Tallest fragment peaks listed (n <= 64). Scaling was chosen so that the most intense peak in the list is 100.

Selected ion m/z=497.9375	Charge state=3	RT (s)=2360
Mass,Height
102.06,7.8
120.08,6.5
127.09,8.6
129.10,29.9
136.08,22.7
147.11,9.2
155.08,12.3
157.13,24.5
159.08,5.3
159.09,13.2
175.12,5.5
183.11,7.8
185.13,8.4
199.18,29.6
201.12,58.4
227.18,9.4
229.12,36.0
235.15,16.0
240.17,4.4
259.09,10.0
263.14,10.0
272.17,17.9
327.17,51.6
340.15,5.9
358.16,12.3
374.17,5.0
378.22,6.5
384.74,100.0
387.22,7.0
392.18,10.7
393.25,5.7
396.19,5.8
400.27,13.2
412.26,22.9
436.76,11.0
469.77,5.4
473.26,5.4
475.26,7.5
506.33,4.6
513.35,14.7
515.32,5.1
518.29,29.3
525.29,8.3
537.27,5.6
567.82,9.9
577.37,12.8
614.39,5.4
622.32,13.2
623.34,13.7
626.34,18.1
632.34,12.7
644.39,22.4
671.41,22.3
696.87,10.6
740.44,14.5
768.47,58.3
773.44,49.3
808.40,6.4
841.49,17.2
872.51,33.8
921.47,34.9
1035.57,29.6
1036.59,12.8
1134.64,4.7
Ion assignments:
y1	175.12
y2	272.17
y3	400.27
y4	513.35
y5	644.39
y6	773.44
y6 2+	387.22
y7	872.51
y7 2+	436.76
y8	1035.57
y8 2+	518.29
y9	1134.64
y9 2+	567.82
y10 2+	632.34
y11 2+	696.87
b2	229.12
b3	358.16
y6-H2O 2+	378.22
y10-H2O 2+	623.34
b3-H2O	340.15
a2	201.12
internal-EML	374.17
internal-EVY	392.18
Imm-E	102.06
Imm-Y	136.08
y8 iso1	1036.59
Rank 1: VEEVYVEMLKPR
Confidence: confident, 99%
Next best: none
Modifications: none | Error: +6.9 ppm | Matched intensity: 42% | Cleavages seen: 11 of 11 | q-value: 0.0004 | Precursor neutral mass: 1490.791 Da | Residues whose order the peaks leave open: none

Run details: Which instrument and fragmentation? Orbitrap Fusion ETD and HCD. Sample: chemically synthesised peptides.